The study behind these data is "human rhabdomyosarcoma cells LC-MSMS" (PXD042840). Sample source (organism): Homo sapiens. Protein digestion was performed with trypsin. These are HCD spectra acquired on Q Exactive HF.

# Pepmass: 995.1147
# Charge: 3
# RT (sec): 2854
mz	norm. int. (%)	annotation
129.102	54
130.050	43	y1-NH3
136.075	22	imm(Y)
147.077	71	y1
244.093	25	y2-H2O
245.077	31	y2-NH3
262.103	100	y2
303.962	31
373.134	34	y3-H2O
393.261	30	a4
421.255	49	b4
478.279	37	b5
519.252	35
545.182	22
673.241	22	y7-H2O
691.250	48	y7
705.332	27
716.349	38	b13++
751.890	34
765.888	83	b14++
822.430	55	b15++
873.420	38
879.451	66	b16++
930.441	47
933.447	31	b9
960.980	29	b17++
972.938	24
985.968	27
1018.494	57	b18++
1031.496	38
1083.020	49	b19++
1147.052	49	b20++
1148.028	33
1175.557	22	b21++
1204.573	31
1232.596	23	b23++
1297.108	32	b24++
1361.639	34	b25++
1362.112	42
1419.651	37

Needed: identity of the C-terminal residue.
Glutamine, symbol Q.

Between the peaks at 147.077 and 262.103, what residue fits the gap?
The gap equals 115.026 and corresponds to aspartate (D), which has a residue mass of 115.027.

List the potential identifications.
1. GLLHGPQDDLRDNVLNYDEQGGGEEDQ: confident, 99%

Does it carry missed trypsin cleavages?
Yes: after R11 (1 in all).

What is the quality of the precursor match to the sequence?
The calculated m/z is 995.1149, so the error is -0.2 ppm.

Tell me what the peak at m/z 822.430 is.
m/z 822.430 = b15++; the first 15 residues (GLLHGPQDDLRDNVL), charge 2+.

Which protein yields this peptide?
Cadherin-15 (CDH15, P55291), residues 638 to 664.